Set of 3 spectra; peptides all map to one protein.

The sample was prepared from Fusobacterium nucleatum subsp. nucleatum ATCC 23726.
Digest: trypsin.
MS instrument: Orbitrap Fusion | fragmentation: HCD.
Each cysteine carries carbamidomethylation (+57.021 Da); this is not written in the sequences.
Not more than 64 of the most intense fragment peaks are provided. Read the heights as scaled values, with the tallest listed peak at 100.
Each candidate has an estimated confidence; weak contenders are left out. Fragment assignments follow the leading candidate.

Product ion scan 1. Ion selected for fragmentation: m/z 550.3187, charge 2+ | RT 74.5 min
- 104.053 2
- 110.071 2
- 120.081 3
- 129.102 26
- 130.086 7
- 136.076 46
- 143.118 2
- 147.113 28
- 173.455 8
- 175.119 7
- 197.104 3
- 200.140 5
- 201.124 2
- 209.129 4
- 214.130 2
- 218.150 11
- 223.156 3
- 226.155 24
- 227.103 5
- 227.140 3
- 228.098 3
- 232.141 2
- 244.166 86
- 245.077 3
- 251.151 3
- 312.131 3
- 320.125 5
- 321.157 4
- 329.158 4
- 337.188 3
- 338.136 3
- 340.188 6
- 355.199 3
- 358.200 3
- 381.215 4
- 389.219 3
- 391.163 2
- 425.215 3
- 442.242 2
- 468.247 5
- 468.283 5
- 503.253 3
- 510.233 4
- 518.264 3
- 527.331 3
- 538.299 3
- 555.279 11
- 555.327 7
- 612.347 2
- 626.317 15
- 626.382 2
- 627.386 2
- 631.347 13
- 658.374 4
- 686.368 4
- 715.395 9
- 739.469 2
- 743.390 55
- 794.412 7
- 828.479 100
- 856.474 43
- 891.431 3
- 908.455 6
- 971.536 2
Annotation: 147.113: y1 +K, 244.166: y2 +P, 214.130: b2 +GR, 329.158: b3 +D, 442.242: b4 +L, 555.327: b5 +L, 686.368: b6 +M, 743.390: b7 +G, 856.474: b8 +L, 129.102: y1-H2O, 130.086: y1-NH3, 227.140: y2-NH3, 197.104: b2-NH3, 312.131: b3-NH3, 425.215: b4-NH3, 538.299: b5-NH3, 527.331: a5, 658.374: a6, 715.395: a7, 828.479: a8, 104.053: imm. M
Assignment: GRDLLMGLPK
ID confidence: 0.99
Another precursor seems to contribute: KPEIYYNIASSYAK, charge 3, m/z 549.62; its peaks: 218.150: y2, 226.155: b2, 355.199: b3, 381.215: y3, 468.247: y4, 468.283: b4, 555.279: y5, 626.317: y6, 631.347: b5, 794.412: b6, 908.455: b7

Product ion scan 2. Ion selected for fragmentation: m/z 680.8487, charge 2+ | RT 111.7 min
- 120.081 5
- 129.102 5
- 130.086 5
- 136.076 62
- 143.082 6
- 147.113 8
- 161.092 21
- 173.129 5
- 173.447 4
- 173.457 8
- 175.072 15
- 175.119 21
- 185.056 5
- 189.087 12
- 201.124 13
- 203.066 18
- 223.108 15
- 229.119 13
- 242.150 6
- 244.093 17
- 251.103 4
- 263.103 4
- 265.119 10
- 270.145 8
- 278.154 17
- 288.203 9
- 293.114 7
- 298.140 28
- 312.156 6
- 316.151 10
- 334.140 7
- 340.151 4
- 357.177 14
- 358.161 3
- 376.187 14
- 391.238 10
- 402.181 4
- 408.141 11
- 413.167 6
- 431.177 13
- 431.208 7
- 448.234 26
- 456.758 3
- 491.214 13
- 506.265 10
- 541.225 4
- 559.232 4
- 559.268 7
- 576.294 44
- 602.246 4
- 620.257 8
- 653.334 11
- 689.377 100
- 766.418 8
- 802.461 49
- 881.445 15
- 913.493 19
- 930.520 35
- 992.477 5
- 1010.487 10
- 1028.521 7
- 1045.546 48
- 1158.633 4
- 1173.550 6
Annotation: 175.119: y1 +R, 288.203: y2 +I, 448.234: y3 +C, 576.294: y4 +Q, 689.377: y5 +L, 802.461: y6 +I, 930.520: y7 +Q, 1045.546: y8 +D, 1158.633: y9 +L, 203.066: b2 +DS, 316.151: b3 +L, 431.177: b4 +D, 559.232: b5 +Q, 431.208: y3-NH3, 559.268: y4-NH3, 913.493: y7-NH3, 1028.521: y8-NH3, 185.056: b2-H2O, 298.140: b3-H2O, 413.167: b4-H2O, 541.225: b5-H2O, 175.072: a2, 173.129: SL-CO internal, 201.124: SL internal, 229.119: LD internal, 242.150: QI internal, 244.093: DQ internal, 357.177: LDQ internal, 402.181: LQC internal
Assignment: DSLDQILQCIR
ID confidence: 0.99
Another precursor seems to contribute: TSYEDLFDIMK, charge 2, m/z 681.32; its peaks: 147.113: y1, 189.087: b2, 278.154: y2, 391.238: y3, 506.265: y4, 653.334: y5, 766.418: y6, 881.445: y7, 1010.487: y8, 1173.550: y9

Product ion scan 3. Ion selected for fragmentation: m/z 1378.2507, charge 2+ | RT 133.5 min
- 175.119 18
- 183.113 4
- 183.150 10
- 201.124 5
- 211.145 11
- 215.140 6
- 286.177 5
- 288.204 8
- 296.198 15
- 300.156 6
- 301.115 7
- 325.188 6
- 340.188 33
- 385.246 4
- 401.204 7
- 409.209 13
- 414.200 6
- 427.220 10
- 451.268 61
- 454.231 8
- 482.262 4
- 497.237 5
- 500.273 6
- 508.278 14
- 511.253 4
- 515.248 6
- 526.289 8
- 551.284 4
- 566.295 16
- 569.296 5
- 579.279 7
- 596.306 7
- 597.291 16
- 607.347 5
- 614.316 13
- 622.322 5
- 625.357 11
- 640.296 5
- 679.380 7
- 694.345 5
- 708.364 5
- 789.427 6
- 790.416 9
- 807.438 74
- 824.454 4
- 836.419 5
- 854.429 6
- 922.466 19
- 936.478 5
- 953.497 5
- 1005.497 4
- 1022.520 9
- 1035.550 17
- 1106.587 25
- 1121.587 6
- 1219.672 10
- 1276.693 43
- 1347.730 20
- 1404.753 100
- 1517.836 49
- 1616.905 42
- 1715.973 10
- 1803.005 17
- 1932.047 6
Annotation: 175.119: y1 +R, 288.204: y2 +L, 451.268: y3 +Y, 566.295: y4 +D, 679.380: y5 +I, 807.438: y6 +Q, 922.466: y7 +D, 1035.550: y8 +L, 1106.587: y9 +A, 1219.672: y10 +L, 1276.693: y11 +G, 1347.730: y12 +A, 1404.753: y13 +G, 1517.836: y14 +I, 1616.905: y15 +V, 1715.973: y16 +V, 1803.005: y17 +S, 1932.047: y18 +E, 201.124: b2 +VT, 385.246: b4 +LA, 500.273: b5 +D, 614.316: b6 +N, 824.454: b8 +PL, 953.497: b9 +E, 789.427: y6-H2O, 790.416: y6-NH3, 183.113: b2-H2O, 296.198: b3-H2O, 482.262: b5-H2O, 596.306: b6-H2O, 597.291: b6-NH3, 694.345: b7-NH3, 936.478: b9-NH3, 1022.520: b10-H2O, 1121.587: b11-H2O, 183.150: PL-CO internal, 211.145: PL internal, 215.140: TL internal, 286.177: TLA internal, 300.156: LAD internal, 301.115: ADN internal, 325.188: NPL internal, 340.188: PLE internal, 401.204: TLAD internal, 414.200: LADN internal, 427.220: PLES internal, 454.231: NPLE internal, 526.289: PLESV internal, 625.357: PLESVV internal
Assignment: VTLADNPLESVVIGAGLALDQIDYLR
ID confidence: 0.99

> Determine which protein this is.
Cell shape-determining protein MreB (ppx2, D5RB70).

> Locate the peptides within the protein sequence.
GRDLLMGLPK (233-242), DSLDQILQCIR (257-267), VTLADNPLESVVIGAGLALDQIDYLR (310-335).

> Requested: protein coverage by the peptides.
14%, that is 47 of 342 residues.